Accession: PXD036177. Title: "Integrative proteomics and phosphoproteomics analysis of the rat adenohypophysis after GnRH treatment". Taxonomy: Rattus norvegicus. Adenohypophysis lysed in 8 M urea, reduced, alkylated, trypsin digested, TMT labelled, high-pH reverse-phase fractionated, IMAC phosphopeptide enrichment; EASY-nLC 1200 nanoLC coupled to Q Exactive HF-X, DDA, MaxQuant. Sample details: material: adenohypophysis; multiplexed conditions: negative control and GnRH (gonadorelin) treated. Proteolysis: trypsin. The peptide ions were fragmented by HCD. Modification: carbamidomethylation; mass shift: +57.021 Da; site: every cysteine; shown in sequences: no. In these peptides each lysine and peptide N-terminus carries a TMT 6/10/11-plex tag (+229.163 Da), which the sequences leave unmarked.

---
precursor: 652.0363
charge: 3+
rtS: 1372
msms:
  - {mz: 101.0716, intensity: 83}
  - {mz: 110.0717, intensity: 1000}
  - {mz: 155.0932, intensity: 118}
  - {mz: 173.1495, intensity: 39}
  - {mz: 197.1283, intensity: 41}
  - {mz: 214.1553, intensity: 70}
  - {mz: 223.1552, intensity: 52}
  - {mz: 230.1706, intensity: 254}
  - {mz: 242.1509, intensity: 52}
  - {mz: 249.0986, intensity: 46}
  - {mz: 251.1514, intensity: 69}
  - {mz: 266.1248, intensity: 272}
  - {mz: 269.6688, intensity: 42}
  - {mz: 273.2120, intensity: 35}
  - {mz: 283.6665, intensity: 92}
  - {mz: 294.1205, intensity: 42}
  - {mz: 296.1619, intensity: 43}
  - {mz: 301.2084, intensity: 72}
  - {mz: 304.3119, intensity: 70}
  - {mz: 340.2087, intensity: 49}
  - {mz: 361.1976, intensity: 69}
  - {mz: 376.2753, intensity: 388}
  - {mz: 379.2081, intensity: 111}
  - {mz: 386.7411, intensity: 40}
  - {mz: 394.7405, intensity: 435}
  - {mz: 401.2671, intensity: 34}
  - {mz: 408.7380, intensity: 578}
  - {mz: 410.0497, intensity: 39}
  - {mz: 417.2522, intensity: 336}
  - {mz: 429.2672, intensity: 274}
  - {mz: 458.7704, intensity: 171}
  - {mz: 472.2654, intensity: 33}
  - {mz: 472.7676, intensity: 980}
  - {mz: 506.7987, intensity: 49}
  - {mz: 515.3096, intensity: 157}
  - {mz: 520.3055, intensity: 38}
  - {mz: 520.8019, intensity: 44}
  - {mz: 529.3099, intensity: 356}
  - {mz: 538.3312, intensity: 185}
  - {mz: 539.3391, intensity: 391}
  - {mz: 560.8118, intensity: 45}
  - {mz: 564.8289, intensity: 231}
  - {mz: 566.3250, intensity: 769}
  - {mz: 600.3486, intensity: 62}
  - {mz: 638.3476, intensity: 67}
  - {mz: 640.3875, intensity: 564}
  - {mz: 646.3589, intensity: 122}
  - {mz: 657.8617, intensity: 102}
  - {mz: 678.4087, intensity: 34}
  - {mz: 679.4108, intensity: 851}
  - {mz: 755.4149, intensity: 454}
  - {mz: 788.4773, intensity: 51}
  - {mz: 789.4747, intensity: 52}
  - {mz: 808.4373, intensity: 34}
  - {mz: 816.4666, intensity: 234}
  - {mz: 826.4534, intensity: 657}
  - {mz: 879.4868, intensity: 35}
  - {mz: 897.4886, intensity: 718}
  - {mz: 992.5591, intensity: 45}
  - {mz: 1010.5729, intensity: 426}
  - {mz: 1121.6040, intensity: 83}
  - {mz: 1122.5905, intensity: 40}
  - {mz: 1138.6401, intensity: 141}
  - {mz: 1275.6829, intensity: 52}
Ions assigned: 376.2753 [y1 +K] | 539.3391 [y2 +Y] | 640.3875 [y3 +T] | 755.4149 [y4 +D] | 826.4534 [y5 +A] | 897.4886 [y6 +A] | 1010.5729 [y7 +L] | 1138.6401 [y8 +Q] | 1275.6829 [y9 +H] | 638.3476 [y9²⁺] | 301.2084 [b1 +A] | 429.2672 [b2 +Q] | 566.3250 [b3 +H] | 283.6665 [b3²⁺] | 679.4108 [b4 +L] | 340.2087 [b4²⁺] | 816.4666 [b5 +H] | 408.7380 [b5²⁺] | 472.7676 [b6²⁺ +Q] | 529.3099 [b7²⁺ +L] | 564.8289 [b8²⁺ +A] | 600.3486 [b9²⁺ +A] | 657.8617 [b10²⁺ +D] | 808.4373 [y5-H2O] | 879.4868 [y6-H2O] | 992.5591 [y7-H2O] | 1121.6040 [y8-NH3] | 560.8118 [y8-H2O²⁺] | 520.3055 [b7-H2O²⁺] | 520.8019 [b7-NH3²⁺] | 273.2120 [a1] | 401.2671 [a2] | 538.3312 [a3] | 788.4773 [a5] | 646.3589 [prec-NH3³⁺] | 214.1553 [int. QL-CO] | 223.1552 [int. HL-CO] | 242.1509 [int. QL] | 251.1514 [int. HL] | 266.1248 [int. QH] | 379.2081 [int. QHL] | 101.0716 [Q immonium] | 110.0717 [H immonium] | 230.1706 [intact tag] | 789.4747 [a5 M+1]
Proposed peptide: AQHLHQLAADTYK (0.99)
PTMs: only the fixed ones
Elemental formula: C82[13C]8H142N22[15N]2O24
Theoretical neutral mass: 1953.0838 Da
Error: +1.7 ppm
Bond coverage: 12 of 12
Protein match: Somatotropin (Gh1, P01244)